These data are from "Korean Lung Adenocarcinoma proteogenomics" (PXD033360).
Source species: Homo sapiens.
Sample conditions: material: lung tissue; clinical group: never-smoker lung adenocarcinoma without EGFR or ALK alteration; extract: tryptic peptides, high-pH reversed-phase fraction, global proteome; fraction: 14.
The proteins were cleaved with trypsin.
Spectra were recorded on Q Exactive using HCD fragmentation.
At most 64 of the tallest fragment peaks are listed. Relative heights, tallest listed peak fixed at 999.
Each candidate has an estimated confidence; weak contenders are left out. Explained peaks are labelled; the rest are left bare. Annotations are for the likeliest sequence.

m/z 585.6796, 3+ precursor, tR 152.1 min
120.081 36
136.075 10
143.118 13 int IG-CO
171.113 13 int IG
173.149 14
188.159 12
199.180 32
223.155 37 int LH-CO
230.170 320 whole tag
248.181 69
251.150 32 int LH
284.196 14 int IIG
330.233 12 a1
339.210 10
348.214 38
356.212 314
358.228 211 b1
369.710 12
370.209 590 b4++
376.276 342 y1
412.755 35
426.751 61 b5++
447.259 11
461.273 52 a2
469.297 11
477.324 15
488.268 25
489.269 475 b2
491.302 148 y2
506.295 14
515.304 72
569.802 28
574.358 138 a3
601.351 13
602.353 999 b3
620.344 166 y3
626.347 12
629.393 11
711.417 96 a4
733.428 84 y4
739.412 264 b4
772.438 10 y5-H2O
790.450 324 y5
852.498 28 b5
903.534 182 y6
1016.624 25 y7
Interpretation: [+229.1629]-QMLHIIGLEDK[+229.1629]
Est. probability: 0.99
Chemical formula: C73[13C]8H137N17[15N]2O21S
Calculated monoisotopic mass: 1754.0166 Da
Precursor mass error: +0.2 ppm
From protein: Phospholipid-transporting ATPase ABCA3 (ABCA3, Q99758)
Protein positions: 647-657
Precursor neutral mass: 1754.017 Da
Order not fixed by the main ion series: none